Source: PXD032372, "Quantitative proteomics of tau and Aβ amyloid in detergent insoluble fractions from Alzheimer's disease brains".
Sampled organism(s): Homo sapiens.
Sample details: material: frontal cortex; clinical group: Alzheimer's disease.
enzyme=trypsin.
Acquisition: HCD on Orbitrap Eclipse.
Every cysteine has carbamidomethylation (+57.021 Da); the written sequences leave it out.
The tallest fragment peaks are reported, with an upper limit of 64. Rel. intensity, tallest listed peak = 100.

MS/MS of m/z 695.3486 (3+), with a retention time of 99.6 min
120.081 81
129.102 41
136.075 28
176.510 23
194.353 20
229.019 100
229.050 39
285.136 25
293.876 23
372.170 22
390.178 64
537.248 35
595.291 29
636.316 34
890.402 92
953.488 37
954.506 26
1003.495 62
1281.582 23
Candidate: KLSDQCTGLQGFLVFHSF, 90%
Elemental formula: C95H142N24O27S
Calculated mass: 2083.0197 Da
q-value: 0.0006
Organism: Homo sapiens
Neutral mass: 2083.024 Da
Order taken from the database: K1-G8, G11-L13, H16-F18
Peak annotations: 390.178: y3, 537.248: y4, 636.316: y5, 953.488: y8, 890.402: b8, 1003.495: b9, 372.170: y3-H2O, 285.136: int FH, 120.081: imm(F)